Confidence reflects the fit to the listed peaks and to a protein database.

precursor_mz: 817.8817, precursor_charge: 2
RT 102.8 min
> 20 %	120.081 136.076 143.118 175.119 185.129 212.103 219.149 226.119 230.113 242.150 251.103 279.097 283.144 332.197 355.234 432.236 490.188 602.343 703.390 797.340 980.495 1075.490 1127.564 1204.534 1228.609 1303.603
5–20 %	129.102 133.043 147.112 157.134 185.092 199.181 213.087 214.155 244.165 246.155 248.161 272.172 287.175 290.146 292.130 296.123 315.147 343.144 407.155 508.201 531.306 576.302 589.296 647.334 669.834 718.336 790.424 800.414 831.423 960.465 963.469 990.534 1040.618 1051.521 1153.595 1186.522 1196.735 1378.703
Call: DYQTFYNTAVWAR
Conf.: firm
Modifications: none
Elemental formula: C76H103N19O22
Monoisotopic mass: 1633.7525 Da
Explained intensity: 54%
Cleavages seen: 10 of 12
Order not shown by the fragments: D1-Y2, Y6-N7
Peak identities:
175.12	y1
246.16	y2
432.24	y3
531.31	y4
602.34	y5
703.39	y6
980.50	y8
1127.56	y9
1228.61	y10
279.10	b2
407.16	b3
508.20	b4
800.41	y7-NH3
963.47	y8-NH3
669.83	y11-H2O++
490.19	b4-H2O
251.10	a2
212.10	QT-H2O internal
230.11	QT internal
292.13	YQ internal
120.08	imm F
136.08	imm Y
Another precursor seems to contribute: LAFVEDELEVAEDR/2 at m/z 817.90, with b2 185.13, y2 290.15, b3 332.20, y5 589.30, y6 718.34, y7 831.42, y8 960.47, y9 1075.49, y10 1204.53, y11 1303.60

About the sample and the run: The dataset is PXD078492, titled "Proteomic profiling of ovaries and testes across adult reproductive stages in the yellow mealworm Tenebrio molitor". Species of origin: Tenebrio molitor. Recorded for this sample: material: ovary; time: 1 days post-eclosion. enzyme=trypsin. Spectra were acquired by HCD fragmentation; the instrument was Q Exactive HF.